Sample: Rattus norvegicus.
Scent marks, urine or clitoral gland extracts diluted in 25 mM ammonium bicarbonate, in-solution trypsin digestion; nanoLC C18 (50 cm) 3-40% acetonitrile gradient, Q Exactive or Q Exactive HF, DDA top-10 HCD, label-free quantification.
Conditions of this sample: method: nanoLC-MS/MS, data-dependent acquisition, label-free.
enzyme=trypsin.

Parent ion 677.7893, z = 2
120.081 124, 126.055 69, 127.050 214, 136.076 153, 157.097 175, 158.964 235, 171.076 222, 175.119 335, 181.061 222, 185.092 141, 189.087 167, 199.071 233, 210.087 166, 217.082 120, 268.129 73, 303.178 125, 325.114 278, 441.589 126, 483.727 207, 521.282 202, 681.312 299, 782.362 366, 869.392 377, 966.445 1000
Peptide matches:
- ESGDPSTC[Carbamidomethyl]AFQR (confidence 99%)
Mass error: +1.6 ppm
Explained intensity: 69%
Bonds covered: 8 of 11
From protein: Secreted phosphoprotein 24 (Spp2, Q62740)
Residues: 89-100
Species: Rattus norvegicus
Order taken from the database: E1-S2, G3-D4, A9-F10
Ions assigned: 120.08 [imm. F], 157.10 [int PS-CO], 175.12 [y1], 185.09 [int PS], 189.09 [a2], 199.07 [b2-H2O], 217.08 [b2], 303.18 [y2], 483.73 [y8++], 521.28 [y4], 681.31 [y5], 782.36 [y6], 869.39 [y7], 966.45 [y8]